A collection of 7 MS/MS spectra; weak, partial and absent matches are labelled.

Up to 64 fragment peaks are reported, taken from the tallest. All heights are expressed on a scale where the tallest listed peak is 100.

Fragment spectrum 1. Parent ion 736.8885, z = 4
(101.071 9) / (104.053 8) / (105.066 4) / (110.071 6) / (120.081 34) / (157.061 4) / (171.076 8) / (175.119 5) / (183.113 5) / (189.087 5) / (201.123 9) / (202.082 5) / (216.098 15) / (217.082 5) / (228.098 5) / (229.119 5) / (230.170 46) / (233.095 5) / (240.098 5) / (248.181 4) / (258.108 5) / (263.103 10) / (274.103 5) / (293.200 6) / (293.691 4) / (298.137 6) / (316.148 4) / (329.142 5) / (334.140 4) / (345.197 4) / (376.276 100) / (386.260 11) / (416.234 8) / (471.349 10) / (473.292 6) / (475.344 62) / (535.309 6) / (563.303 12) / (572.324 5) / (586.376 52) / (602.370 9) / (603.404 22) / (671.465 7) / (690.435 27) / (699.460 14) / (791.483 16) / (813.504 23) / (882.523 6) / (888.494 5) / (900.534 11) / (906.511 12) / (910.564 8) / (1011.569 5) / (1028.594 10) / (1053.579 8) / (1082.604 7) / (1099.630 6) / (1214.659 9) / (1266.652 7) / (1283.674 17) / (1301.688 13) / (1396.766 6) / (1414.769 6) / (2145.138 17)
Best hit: LK[TMT6plex]DLNSQADSLMTSSAFDTSQVK[TMT6plex]
Match probability: 99%
PTMs: a TMT 6/10/11-plex tag on K2 and a TMT 6/10/11-plex tag on K23
Bonds covered: 17 of 22
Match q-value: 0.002
Protein match: Spectrin alpha chain, non-erythrocytic 1 (SPTAN1, Q13813)
Matched peaks:
(101.071 9) "imm. Q" / (104.053 8) "imm. M" / (105.066 4) "unassigned" / (110.071 6) "unassigned" / (120.081 34) "imm. F" / (157.061 4) "unassigned" / (171.076 8) "int(TS-H2O)" / (175.119 5) "unassigned" / (183.113 5) "int(SL-H2O)" / (189.087 5) "int(TS)" / (201.123 9) "int(SL)" / (202.082 5) "int(NS)" / (216.098 15) "int(SQ)" / (217.082 5) "int(DT)" / (228.098 5) "unassigned" / (229.119 5) "int(DL)" / (230.170 46) "intact tag" / (233.095 5) "int(MT)" / (240.098 5) "unassigned" / (248.181 4) "unassigned" / (258.108 5) "unassigned" / (263.103 10) "int(FD)" / (274.103 5) "int(ADS)" / (293.200 6) "unassigned" / (293.691 4) "b3++" / (298.137 6) "int(DSL-H2O)" / (316.148 4) "int(DSL)" / (329.142 5) "unassigned" / (334.140 4) "int(AFD)" / (345.197 4) "unassigned" / (376.276 100) "y1" / (386.260 11) "unassigned" / (416.234 8) "unassigned" / (471.349 10) "b2" / (473.292 6) "int(K[TMT6plex]D)" / (475.344 62) "y2" / (535.309 6) "unassigned" / (563.303 12) "unassigned" / (572.324 5) "unassigned" / (586.376 52) "b3" / (602.370 9) "unassigned" / (603.404 22) "y3" / (671.465 7) "a4" / (690.435 27) "y4" / (699.460 14) "b4" / (791.483 16) "y5" / (813.504 23) "b5" / (882.523 6) "b6-H2O" / (888.494 5) "y6-H2O" / (900.534 11) "b6" / (906.511 12) "y6" / (910.564 8) "unassigned" / (1011.569 5) "b7-NH3" / (1028.594 10) "b7" / (1053.579 8) "y7" / (1082.604 7) "b8-NH3" / (1099.630 6) "b8" / (1214.659 9) "b9" / (1266.652 7) "unassigned" / (1283.674 17) "b10-H2O" / (1301.688 13) "b10" / (1396.766 6) "b11-H2O" / (1414.769 6) "b11" / (2145.138 17) "unassigned"

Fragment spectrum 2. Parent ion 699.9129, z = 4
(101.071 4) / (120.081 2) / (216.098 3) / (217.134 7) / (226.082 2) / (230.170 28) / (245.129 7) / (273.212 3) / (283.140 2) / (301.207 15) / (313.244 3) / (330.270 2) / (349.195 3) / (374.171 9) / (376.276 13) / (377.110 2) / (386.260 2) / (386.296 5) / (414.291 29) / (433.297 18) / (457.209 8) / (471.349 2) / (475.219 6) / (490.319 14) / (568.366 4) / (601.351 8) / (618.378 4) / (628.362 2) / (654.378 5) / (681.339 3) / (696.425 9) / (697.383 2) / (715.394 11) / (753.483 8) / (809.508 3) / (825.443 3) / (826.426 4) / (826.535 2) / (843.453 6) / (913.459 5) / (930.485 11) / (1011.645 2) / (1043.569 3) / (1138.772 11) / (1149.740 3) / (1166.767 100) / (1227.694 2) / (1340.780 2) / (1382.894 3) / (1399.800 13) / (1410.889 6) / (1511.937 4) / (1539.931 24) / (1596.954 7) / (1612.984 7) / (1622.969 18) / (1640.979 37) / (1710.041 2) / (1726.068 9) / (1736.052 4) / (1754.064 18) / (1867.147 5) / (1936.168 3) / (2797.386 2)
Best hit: [TMT6plex]-ALPGQLK[TMT6plex]PFETLLSQN[Ammonia-loss]QGGK[TMT6plex]
Match probability: 65%
Other contenders: [TMT6plex]-ALPGQLK[TMT6plex]PFETLLSQ[Ammonia-loss]NQGGK[TMT6plex], 5%; something else, 30%
The site of the modification is ambiguous.
Matched peaks, taking the likeliest candidate:
(101.071 4) "imm. Q" / (120.081 2) "imm. F" / (216.098 3) "int(SQ)" / (217.134 7) "int(PF-CO)" / (226.082 2) "int(QN[Ammonia-loss])" / (230.170 28) "intact tag" / (245.129 7) "int(PF)" / (273.212 3) "a1" / (283.140 2) "int(PGQ)" / (301.207 15) "b1" / (313.244 3) "unassigned" / (330.270 2) "unassigned" / (349.195 3) "unassigned" / (374.171 9) "int(PFE)" / (376.276 13) "y1" / (377.110 2) "unassigned" / (386.260 2) "unassigned" / (386.296 5) "a2" / (414.291 29) "b2" / (433.297 18) "y2" / (457.209 8) "unassigned" / (471.349 2) "int(LK[TMT6plex])" / (475.219 6) "int(PFET)" / (490.319 14) "y3" / (568.366 4) "b4" / (601.351 8) "y4-NH3" / (618.378 4) "y4" / (628.362 2) "unassigned" / (654.378 5) "unassigned" / (681.339 3) "unassigned" / (696.425 9) "b5" / (697.383 2) "unassigned" / (715.394 11) "y5" / (753.483 8) "int(PGQLK[TMT6plex])" / (809.508 3) "b6" / (825.443 3) "unassigned" / (826.426 4) "y6-NH3" / (826.535 2) "unassigned" / (843.453 6) "y6" / (913.459 5) "y7-NH3" / (930.485 11) "y7" / (1011.645 2) "unassigned" / (1043.569 3) "y8" / (1138.772 11) "a7" / (1149.740 3) "b7-NH3" / (1166.767 100) "b7" / (1227.694 2) "unassigned" / (1340.780 2) "unassigned" / (1382.894 3) "a9" / (1399.800 13) "unassigned" / (1410.889 6) "b9" / (1511.937 4) "a10" / (1539.931 24) "b10" / (1596.954 7) "unassigned" / (1612.984 7) "a11" / (1622.969 18) "b11-H2O" / (1640.979 37) "b11" / (1710.041 2) "unassigned" / (1726.068 9) "a12" / (1736.052 4) "b12-H2O" / (1754.064 18) "b12" / (1867.147 5) "b13" / (1936.168 3) "b14-H2O" / (2797.386 2) "unassigned"

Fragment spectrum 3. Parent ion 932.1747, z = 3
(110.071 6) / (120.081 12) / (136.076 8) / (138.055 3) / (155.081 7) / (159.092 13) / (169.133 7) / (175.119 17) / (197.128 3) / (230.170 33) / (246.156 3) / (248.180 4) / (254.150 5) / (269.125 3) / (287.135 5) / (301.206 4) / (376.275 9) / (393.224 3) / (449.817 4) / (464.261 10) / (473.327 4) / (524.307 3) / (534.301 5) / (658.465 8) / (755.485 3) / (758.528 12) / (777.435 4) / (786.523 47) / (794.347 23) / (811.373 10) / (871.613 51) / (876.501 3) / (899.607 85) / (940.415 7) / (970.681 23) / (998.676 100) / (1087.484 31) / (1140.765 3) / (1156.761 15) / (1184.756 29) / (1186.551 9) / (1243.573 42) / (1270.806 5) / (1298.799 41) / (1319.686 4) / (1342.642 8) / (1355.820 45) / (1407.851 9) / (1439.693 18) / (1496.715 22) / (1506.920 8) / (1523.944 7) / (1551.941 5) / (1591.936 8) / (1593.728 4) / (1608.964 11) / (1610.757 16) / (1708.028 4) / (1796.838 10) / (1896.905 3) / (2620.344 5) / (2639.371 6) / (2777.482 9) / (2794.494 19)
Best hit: [TMT6plex]-AK[TMT6plex]QIVWNGPVGVFEW[Dioxidation]EAFAR
Match probability: 90%
PTMs: a TMT 6/10/11-plex tag on the N-terminus, a TMT 6/10/11-plex tag on K2 and dioxidation on W15
Bonds covered: 18 of 19
Protein match: Phosphoglycerate kinase 1 (PGK1, P00558)
Matched peaks:
(110.071 6) "unassigned" / (120.081 12) "imm. F" / (136.076 8) "unassigned" / (138.055 3) "unassigned" / (155.081 7) "int(GP)" / (159.092 13) "imm. W" / (169.133 7) "int(PV-CO)" / (175.119 17) "y1" / (197.128 3) "int(PV)" / (230.170 33) "intact tag" / (246.156 3) "y2" / (248.180 4) "unassigned" / (254.150 5) "int(GPV)" / (269.125 3) "int(NGP)" / (287.135 5) "unassigned" / (301.206 4) "b1" / (376.275 9) "unassigned" / (393.224 3) "y3" / (449.817 4) "unassigned" / (464.261 10) "y4" / (473.327 4) "unassigned" / (524.307 3) "unassigned" / (534.301 5) "unassigned" / (658.465 8) "b2" / (755.485 3) "unassigned" / (758.528 12) "a3" / (777.435 4) "unassigned" / (786.523 47) "b3" / (794.347 23) "y6-NH3" / (811.373 10) "y6" / (871.613 51) "a4" / (876.501 3) "unassigned" / (899.607 85) "b4" / (940.415 7) "y7" / (970.681 23) "a5" / (998.676 100) "b5" / (1087.484 31) "y8" / (1140.765 3) "unassigned" / (1156.761 15) "a6" / (1184.756 29) "b6" / (1186.551 9) "y9" / (1243.573 42) "y10" / (1270.806 5) "a7" / (1298.799 41) "b7" / (1319.686 4) "unassigned" / (1342.642 8) "y11" / (1355.820 45) "b8" / (1407.851 9) "unassigned" / (1439.693 18) "y12" / (1496.715 22) "y13" / (1506.920 8) "unassigned" / (1523.944 7) "a10" / (1551.941 5) "b10" / (1591.936 8) "b11-NH3" / (1593.728 4) "y14-NH3" / (1608.964 11) "b11" / (1610.757 16) "y14" / (1708.028 4) "b12" / (1796.838 10) "y15" / (1896.905 3) "unassigned" / (2620.344 5) "unassigned" / (2639.371 6) "unassigned" / (2777.482 9) "unassigned" / (2794.494 19) "parent"

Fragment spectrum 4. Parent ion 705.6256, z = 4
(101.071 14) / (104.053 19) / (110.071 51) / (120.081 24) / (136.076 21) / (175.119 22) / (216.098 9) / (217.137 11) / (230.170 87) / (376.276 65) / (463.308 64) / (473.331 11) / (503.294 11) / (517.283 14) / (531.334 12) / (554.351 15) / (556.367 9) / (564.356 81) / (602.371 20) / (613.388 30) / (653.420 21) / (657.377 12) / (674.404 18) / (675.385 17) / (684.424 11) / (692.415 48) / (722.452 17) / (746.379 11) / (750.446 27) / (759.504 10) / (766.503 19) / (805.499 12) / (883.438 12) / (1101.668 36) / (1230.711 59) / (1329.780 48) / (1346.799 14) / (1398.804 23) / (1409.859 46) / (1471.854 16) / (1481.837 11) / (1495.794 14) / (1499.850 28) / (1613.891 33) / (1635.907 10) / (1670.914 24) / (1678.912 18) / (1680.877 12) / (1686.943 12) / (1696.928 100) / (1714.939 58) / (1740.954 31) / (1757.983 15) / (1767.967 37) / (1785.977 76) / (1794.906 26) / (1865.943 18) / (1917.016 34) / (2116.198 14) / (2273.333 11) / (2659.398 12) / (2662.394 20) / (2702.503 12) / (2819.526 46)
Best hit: [TMT6plex]-SAELNK[TMT6plex]EVS[Phospho]TNTAMIQTSK[TMT6plex]
Match probability: 70%
Other contenders: [TMT6plex]-SAELNK[TMT6plex]EVST[Phospho]NTAMIQTSK[TMT6plex], 20%; [TMT6plex]-SAELNK[TMT6plex]EVSTNT[Phospho]AMIQTSK[TMT6plex], 5%
The site of the modification is ambiguous.
Protein match: Keratin, type I cytoskeletal 13 (KRT13, P13646)
Matched peaks, taking the likeliest candidate:
(101.071 14) "imm. Q" / (104.053 19) "imm. M" / (110.071 51) "unassigned" / (120.081 24) "unassigned" / (136.076 21) "unassigned" / (175.119 22) "unassigned" / (216.098 9) "int(TN)" / (217.137 11) "unassigned" / (230.170 87) "intact tag" / (376.276 65) "y1" / (463.308 64) "y2" / (473.331 11) "unassigned" / (503.294 11) "unassigned" / (517.283 14) "b3" / (531.334 12) "unassigned" / (554.351 15) "unassigned" / (556.367 9) "unassigned" / (564.356 81) "y3" / (602.371 20) "unassigned" / (613.388 30) "unassigned" / (653.420 21) "unassigned" / (657.377 12) "unassigned" / (674.404 18) "y4-H2O" / (675.385 17) "y4-NH3" / (684.424 11) "unassigned" / (692.415 48) "y4" / (722.452 17) "unassigned" / (746.379 11) "unassigned" / (750.446 27) "unassigned" / (759.504 10) "unassigned" / (766.503 19) "unassigned" / (805.499 12) "y5" / (883.438 12) "unassigned" / (1101.668 36) "b6" / (1230.711 59) "b7" / (1329.780 48) "b8" / (1346.799 14) "unassigned" / (1398.804 23) "b9-H3PO4" / (1409.859 46) "unassigned" / (1471.854 16) "unassigned" / (1481.837 11) "unassigned" / (1495.794 14) "unassigned" / (1499.850 28) "b10-H3PO4" / (1613.891 33) "b11-H3PO4" / (1635.907 10) "unassigned" / (1670.914 24) "unassigned" / (1678.912 18) "unassigned" / (1680.877 12) "unassigned" / (1686.943 12) "unassigned" / (1696.928 100) "unassigned" / (1714.939 58) "b12-H3PO4" / (1740.954 31) "unassigned" / (1757.983 15) "unassigned" / (1767.967 37) "unassigned" / (1785.977 76) "b13-H3PO4" / (1794.906 26) "b12-H2O" / (1865.943 18) "b13-H2O" / (1917.016 34) "b14-H3PO4" / (2116.198 14) "unassigned" / (2273.333 11) "unassigned" / (2659.398 12) "unassigned" / (2662.394 20) "unassigned" / (2702.503 12) "unassigned" / (2819.526 46) "unassigned"

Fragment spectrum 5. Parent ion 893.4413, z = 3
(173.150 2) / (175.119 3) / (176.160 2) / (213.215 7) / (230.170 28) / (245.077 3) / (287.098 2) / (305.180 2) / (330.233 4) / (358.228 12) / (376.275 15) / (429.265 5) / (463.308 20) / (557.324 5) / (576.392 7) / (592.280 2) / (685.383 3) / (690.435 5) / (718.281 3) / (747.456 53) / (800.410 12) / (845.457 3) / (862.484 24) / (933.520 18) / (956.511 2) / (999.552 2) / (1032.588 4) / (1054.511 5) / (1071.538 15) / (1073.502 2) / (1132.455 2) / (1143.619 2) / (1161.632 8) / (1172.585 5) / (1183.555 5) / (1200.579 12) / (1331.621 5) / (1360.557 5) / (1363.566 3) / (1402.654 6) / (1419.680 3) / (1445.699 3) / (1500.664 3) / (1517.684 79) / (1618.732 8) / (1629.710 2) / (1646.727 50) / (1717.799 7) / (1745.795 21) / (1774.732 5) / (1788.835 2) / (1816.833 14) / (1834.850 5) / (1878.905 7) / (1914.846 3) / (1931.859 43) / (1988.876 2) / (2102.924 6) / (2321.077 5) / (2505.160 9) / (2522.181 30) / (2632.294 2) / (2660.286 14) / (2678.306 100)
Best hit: [TMT6plex]-QAQQDRDEMADEVAN[Deamidated]GNLSK[TMT6plex]
Match probability: 99%
PTMs: a TMT 6/10/11-plex tag on the N-terminus, deamidation on N15 and a TMT 6/10/11-plex tag on K20
Bonds covered: 19 of 19
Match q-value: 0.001
Protein match: Myosin-14 (MYH14, Q7Z406)
Matched peaks:
(173.150 2) "unassigned" / (175.119 3) "unassigned" / (176.160 2) "unassigned" / (213.215 7) "unassigned" / (230.170 28) "intact tag" / (245.077 3) "int(DE)" / (287.098 2) "int(N[Deamidated]GN)" / (305.180 2) "unassigned" / (330.233 4) "a1" / (358.228 12) "b1" / (376.275 15) "y1" / (429.265 5) "b2" / (463.308 20) "y2" / (557.324 5) "b3" / (576.392 7) "y3" / (592.280 2) "b8-NH3++" / (685.383 3) "b4" / (690.435 5) "y4" / (718.281 3) "unassigned" / (747.456 53) "y5" / (800.410 12) "b5" / (845.457 3) "y6-NH3" / (862.484 24) "y6" / (933.520 18) "y7" / (956.511 2) "b6" / (999.552 2) "unassigned" / (1032.588 4) "y8" / (1054.511 5) "b7-NH3" / (1071.538 15) "b7" / (1073.502 2) "unassigned" / (1132.455 2) "unassigned" / (1143.619 2) "y9-H2O" / (1161.632 8) "y9" / (1172.585 5) "a8" / (1183.555 5) "b8-NH3" / (1200.579 12) "b8" / (1331.621 5) "b9" / (1360.557 5) "unassigned" / (1363.566 3) "unassigned" / (1402.654 6) "b10" / (1419.680 3) "unassigned" / (1445.699 3) "unassigned" / (1500.664 3) "b11-NH3" / (1517.684 79) "b11" / (1618.732 8) "a12" / (1629.710 2) "b12-NH3" / (1646.727 50) "b12" / (1717.799 7) "a13" / (1745.795 21) "b13" / (1774.732 5) "unassigned" / (1788.835 2) "a14" / (1816.833 14) "b14" / (1834.850 5) "unassigned" / (1878.905 7) "y15" / (1914.846 3) "b15-NH3" / (1931.859 43) "b15" / (1988.876 2) "b16" / (2102.924 6) "b17" / (2321.077 5) "y19" / (2505.160 9) "unassigned" / (2522.181 30) "unassigned" / (2632.294 2) "unassigned" / (2660.286 14) "unassigned" / (2678.306 100) "parent"

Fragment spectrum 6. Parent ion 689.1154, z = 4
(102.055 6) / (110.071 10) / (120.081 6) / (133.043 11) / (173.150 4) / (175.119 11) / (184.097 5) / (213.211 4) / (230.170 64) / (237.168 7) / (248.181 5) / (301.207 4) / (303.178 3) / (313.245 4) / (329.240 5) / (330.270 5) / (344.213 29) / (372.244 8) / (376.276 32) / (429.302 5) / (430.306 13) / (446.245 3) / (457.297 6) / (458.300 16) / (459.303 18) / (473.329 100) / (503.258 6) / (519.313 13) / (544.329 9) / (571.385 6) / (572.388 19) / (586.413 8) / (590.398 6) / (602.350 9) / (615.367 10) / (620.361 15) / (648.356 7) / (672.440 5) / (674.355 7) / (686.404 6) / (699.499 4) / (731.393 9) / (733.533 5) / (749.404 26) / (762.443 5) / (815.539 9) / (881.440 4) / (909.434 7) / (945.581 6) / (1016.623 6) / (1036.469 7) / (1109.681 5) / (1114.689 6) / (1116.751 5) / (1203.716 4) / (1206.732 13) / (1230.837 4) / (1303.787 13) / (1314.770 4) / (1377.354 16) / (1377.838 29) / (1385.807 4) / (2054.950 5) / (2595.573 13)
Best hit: [TMT6plex]-AHADHVGQGFDWQ[Deamidated]STAAVGVLK[TMT6plex]
Match probability: 40%
Other contenders: [TMT6plex]-AHADHVGQ[Deamidated]GFDWQSTAAVGVLK[TMT6plex], 5%; something else, 55%
The site of the modification is ambiguous.
Matched peaks, taking the likeliest candidate:
(102.055 6) "unassigned" / (110.071 10) "imm. H" / (120.081 6) "imm. F" / (133.043 11) "unassigned" / (173.150 4) "unassigned" / (175.119 11) "unassigned" / (184.097 5) "unassigned" / (213.211 4) "unassigned" / (230.170 64) "intact tag" / (237.168 7) "unassigned" / (248.181 5) "unassigned" / (301.207 4) "b1" / (303.178 3) "unassigned" / (313.245 4) "unassigned" / (329.240 5) "unassigned" / (330.270 5) "unassigned" / (344.213 29) "unassigned" / (372.244 8) "unassigned" / (376.276 32) "y1" / (429.302 5) "unassigned" / (430.306 13) "unassigned" / (446.245 3) "unassigned" / (457.297 6) "unassigned" / (458.300 16) "unassigned" / (459.303 18) "unassigned" / (473.329 100) "unassigned" / (503.258 6) "unassigned" / (519.313 13) "unassigned" / (544.329 9) "unassigned" / (571.385 6) "unassigned" / (572.388 19) "unassigned" / (586.413 8) "unassigned" / (590.398 6) "unassigned" / (602.350 9) "unassigned" / (615.367 10) "unassigned" / (620.361 15) "unassigned" / (648.356 7) "unassigned" / (672.440 5) "unassigned" / (674.355 7) "unassigned" / (686.404 6) "unassigned" / (699.499 4) "unassigned" / (731.393 9) "unassigned" / (733.533 5) "unassigned" / (749.404 26) "unassigned" / (762.443 5) "unassigned" / (815.539 9) "unassigned" / (881.440 4) "unassigned" / (909.434 7) "unassigned" / (945.581 6) "unassigned" / (1016.623 6) "unassigned" / (1036.469 7) "unassigned" / (1109.681 5) "unassigned" / (1114.689 6) "unassigned" / (1116.751 5) "unassigned" / (1203.716 4) "y10" / (1206.732 13) "unassigned" / (1230.837 4) "unassigned" / (1303.787 13) "unassigned" / (1314.770 4) "unassigned" / (1377.354 16) "unassigned" / (1377.838 29) "unassigned" / (1385.807 4) "unassigned" / (2054.950 5) "unassigned" / (2595.573 13) "unassigned"

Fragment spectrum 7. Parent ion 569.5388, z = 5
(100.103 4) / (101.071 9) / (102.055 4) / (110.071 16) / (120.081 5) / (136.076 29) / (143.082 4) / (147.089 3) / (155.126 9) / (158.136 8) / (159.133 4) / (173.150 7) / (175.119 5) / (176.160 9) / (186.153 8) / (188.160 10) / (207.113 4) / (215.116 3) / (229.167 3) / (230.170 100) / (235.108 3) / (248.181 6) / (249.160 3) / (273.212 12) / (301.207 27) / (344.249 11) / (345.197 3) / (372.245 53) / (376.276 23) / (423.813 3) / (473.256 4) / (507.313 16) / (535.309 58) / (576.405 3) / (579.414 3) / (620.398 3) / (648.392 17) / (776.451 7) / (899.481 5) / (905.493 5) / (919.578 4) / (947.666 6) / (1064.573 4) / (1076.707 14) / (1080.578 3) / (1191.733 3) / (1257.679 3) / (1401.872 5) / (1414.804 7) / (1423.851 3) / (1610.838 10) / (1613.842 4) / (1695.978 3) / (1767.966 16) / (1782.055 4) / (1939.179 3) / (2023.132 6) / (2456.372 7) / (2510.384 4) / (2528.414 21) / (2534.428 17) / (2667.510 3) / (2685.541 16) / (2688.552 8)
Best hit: [TMT6plex]-AAYLQETGK[TMT6plex]PLDETLK[TMT6plex]K[TMT6plex] with a sodium ion in place of a proton (+21.982 Da) (unlocalised)
Match probability: 90%
Protein match: Annexin A1 (ANXA1, P04083)
Matched peaks:
(100.103 4) "unassigned" / (101.071 9) "imm. Q" / (102.055 4) "imm. E" / (110.071 16) "unassigned" / (120.081 5) "unassigned" / (136.076 29) "imm. Y" / (143.082 4) "unassigned" / (147.089 3) "unassigned" / (155.126 9) "unassigned" / (158.136 8) "unassigned" / (159.133 4) "unassigned" / (173.150 7) "unassigned" / (175.119 5) "unassigned" / (176.160 9) "unassigned" / (186.153 8) "unassigned" / (188.160 10) "unassigned" / (207.113 4) "int(AY-CO)" / (215.116 3) "unassigned" / (229.167 3) "unassigned" / (230.170 100) "intact tag" / (235.108 3) "int(AY)" / (248.181 6) "unassigned" / (249.160 3) "unassigned" / (273.212 12) "a1" / (301.207 27) "b1" / (344.249 11) "a2" / (345.197 3) "unassigned" / (372.245 53) "b2" / (376.276 23) "y1" / (423.813 3) "y3++" / (473.256 4) "unassigned" / (507.313 16) "a3" / (535.309 58) "b3" / (576.405 3) "unassigned" / (579.414 3) "unassigned" / (620.398 3) "a4" / (648.392 17) "b4" / (776.451 7) "b5" / (899.481 5) "unassigned" / (905.493 5) "b6" / (919.578 4) "y10++" / (947.666 6) "y4" / (1064.573 4) "unassigned" / (1076.707 14) "y5" / (1080.578 3) "unassigned" / (1191.733 3) "unassigned" / (1257.679 3) "unassigned" / (1401.872 5) "unassigned" / (1414.804 7) "unassigned" / (1423.851 3) "y8" / (1610.838 10) "unassigned" / (1613.842 4) "unassigned" / (1695.978 3) "unassigned" / (1767.966 16) "b12" / (1782.055 4) "unassigned" / (1939.179 3) "y11" / (2023.132 6) "unassigned" / (2456.372 7) "unassigned" / (2510.384 4) "unassigned" / (2528.414 21) "unassigned" / (2534.428 17) "unassigned" / (2667.510 3) "unassigned" / (2685.541 16) "unassigned" / (2688.552 8) "unassigned"

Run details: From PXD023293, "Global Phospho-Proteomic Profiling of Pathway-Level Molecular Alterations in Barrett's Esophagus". The sample was sourced from Homo sapiens. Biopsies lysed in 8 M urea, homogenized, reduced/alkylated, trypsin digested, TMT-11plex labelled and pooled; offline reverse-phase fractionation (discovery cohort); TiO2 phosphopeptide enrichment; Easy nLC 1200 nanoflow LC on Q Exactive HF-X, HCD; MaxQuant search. Proteins were proteolysed with trypsin. The mass spectrometer used for acquisition was Q Exactive HF-X. Where isotope peaks gave a fragment's charge, it was converted to its singly charged m/z.